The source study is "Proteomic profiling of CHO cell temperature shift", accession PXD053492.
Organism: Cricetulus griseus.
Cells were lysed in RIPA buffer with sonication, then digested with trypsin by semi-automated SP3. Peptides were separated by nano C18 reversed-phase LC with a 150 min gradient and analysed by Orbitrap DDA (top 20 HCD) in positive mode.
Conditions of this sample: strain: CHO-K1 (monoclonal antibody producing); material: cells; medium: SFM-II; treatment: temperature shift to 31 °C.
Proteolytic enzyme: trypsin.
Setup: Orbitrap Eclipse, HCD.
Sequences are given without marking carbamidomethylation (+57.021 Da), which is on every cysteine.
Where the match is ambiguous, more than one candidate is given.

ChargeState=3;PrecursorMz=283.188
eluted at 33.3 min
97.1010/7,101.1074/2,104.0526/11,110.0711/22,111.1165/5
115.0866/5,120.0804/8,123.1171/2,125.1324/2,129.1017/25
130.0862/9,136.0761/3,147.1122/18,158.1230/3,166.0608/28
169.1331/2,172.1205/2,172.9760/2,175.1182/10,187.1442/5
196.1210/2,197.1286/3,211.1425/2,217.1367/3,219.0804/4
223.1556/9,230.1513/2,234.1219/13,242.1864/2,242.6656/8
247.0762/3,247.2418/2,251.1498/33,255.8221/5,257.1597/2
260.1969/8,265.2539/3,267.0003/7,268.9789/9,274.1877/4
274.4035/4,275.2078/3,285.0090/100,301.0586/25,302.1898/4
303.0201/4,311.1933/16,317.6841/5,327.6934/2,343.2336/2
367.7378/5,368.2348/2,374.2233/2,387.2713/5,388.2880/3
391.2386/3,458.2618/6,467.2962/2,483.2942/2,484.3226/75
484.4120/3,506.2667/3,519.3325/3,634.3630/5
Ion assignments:
175.1182  y1+
274.1877  y2+
387.2713  y3+
484.3226  y4+
242.6656  y4++
311.1933  y5++
367.7378  y6++
257.1597  y2-NH3+
467.2962  y4-NH3+
110.0711  imm. H
Top hit: IIHPIVR
Assignment confidence: 0.99
Chemical formula: C40H70N12O8
Bond coverage: 6 of 6
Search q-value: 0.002
Probable co-eluting peptide: TIKDMLK (3+), giving y1+ 147.1122, y2+ 260.1969, b3+ 343.2336, y3+ 391.2386, b4+ 458.2618, y4+ 506.2667, y5+ 634.3630